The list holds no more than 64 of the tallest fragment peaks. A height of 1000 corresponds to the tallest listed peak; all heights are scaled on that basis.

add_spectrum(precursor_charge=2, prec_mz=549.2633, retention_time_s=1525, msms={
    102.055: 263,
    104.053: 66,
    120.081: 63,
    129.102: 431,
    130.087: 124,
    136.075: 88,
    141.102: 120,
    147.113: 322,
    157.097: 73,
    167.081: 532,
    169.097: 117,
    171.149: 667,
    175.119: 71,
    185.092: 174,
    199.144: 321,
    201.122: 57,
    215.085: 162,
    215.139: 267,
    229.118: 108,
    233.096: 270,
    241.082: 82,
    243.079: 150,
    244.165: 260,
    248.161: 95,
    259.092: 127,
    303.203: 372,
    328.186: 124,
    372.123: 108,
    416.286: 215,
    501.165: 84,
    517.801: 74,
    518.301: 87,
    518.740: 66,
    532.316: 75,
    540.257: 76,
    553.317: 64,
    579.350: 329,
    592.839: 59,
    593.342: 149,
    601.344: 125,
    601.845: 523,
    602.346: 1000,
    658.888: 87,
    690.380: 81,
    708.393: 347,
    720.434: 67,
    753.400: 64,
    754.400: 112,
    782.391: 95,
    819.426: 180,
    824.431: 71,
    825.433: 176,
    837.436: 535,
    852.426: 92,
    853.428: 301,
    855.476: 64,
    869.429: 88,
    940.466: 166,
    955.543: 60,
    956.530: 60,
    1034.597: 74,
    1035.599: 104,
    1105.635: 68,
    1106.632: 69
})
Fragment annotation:
ion	m/z
y(1)	147.113
y(3)	303.203
y(4)	416.286
y(5)	579.350
y(6)	708.393
y(7)	837.436
y(1)-H2O	129.102
y(1)-NH3	130.087
y(6)-H2O	690.380
y(7)-H2O	819.426
b(2)-H2O	243.079
b(3)-H2O	372.123
b(4)-H2O	501.165
a(1)	102.055
a(2)	233.096
precursor-H2O++	540.257
Imm-M	104.053
Imm-Y	136.075
Top candidate: EMEEYLGVK, very high, 99%
PTMs: none
Formula: C48H76N10O17S
Theoretical neutral mass: 1096.5111 Da
Mass error: +0.9 ppm
Intensity explained: 35%
Bond coverage: 6 of 8
Observed mass: 1096.512 Da

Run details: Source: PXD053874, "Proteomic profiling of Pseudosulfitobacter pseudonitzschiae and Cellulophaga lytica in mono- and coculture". Species listed for the study: Cellulophaga lytica and Pseudosulfitobacter pseudonitzschiae. The sample: material: cells from agar colonies; medium: RMAR agar (1.2% agar). The peptides result from digestion with trypsin. Acquired on Orbitrap Exploris 480 with HCD.